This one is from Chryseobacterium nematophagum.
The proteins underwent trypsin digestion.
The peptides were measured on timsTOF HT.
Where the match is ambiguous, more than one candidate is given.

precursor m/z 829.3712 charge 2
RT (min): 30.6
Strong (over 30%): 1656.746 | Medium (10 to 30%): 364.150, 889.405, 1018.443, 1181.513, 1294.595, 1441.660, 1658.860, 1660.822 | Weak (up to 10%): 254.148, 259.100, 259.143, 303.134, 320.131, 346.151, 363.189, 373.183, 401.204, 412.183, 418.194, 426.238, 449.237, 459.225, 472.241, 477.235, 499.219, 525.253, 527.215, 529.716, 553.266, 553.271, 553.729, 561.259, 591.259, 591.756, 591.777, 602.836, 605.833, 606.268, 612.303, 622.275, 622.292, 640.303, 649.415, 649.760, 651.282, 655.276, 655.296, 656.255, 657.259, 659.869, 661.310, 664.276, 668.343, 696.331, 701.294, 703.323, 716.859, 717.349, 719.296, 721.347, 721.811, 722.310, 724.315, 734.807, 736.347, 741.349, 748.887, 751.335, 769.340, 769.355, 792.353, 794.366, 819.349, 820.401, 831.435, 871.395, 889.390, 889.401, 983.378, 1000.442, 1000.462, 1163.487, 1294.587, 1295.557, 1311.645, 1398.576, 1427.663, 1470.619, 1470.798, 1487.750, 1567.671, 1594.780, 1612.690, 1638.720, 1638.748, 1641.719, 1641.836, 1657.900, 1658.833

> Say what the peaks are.
363.19 [y3 +SEK]; 655.30 [y5 +Q[Deamidated]Y]; 792.35 [y6 +H]; 889.41 [y7 +P]; 1018.44 [y8 +E]; 1181.51 [y9 +Y]; 591.26 [y9^2]; 1294.60 [y10 +I]; 1441.66 [y11 +F]; 364.15 [b3 +SEF]; 477.24 [b4 +I]; 640.30 [b5 +Y]; 769.34 [b6 +E]; 1295.56 [b10]; 871.40 [y7-H2O]; 1000.44 [y8-H2O]; 1163.49 [y9-H2O]; 459.23 [b4-H2O]; 622.29 [b5-H2O]; 751.34 [b6-H2O]; 449.24 [a4]; 612.30 [a5]; 741.35 [a6]; 553.27 [int(EFIY)]

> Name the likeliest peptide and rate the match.
- SEFIYEPHQ[Deamidated]YSEK - fairly high